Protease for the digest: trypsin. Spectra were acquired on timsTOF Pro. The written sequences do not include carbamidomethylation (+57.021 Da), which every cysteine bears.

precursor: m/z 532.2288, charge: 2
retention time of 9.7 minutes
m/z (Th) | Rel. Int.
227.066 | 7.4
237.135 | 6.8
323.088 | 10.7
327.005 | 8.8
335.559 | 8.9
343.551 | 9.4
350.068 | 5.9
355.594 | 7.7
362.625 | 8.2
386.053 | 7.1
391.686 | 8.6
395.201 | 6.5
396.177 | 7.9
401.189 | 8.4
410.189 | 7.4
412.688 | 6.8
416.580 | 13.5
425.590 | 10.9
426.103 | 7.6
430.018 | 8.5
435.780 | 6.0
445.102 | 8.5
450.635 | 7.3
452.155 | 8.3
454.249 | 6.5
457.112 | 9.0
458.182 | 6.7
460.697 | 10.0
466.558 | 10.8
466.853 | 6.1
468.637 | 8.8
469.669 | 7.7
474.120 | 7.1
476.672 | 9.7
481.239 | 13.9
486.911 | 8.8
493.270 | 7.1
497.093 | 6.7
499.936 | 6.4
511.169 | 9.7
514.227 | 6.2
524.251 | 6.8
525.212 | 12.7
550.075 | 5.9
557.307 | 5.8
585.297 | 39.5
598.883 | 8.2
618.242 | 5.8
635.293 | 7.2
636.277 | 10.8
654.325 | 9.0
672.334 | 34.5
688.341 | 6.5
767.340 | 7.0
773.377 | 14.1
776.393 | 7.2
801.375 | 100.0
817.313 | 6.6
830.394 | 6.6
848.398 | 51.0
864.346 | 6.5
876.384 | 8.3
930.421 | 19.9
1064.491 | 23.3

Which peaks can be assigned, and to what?
mz,ion
585.297,b5
672.334,b6 +S
801.375,b7 +E
401.189,b7(2+)
930.421,b8 +E
654.325,b6-H2O
557.307,a5
773.377,a7

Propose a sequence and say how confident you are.
ALRDESEED [0.90]

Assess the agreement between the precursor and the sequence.
With a calculated m/z of 532.2306, the error comes to -3.3 ppm.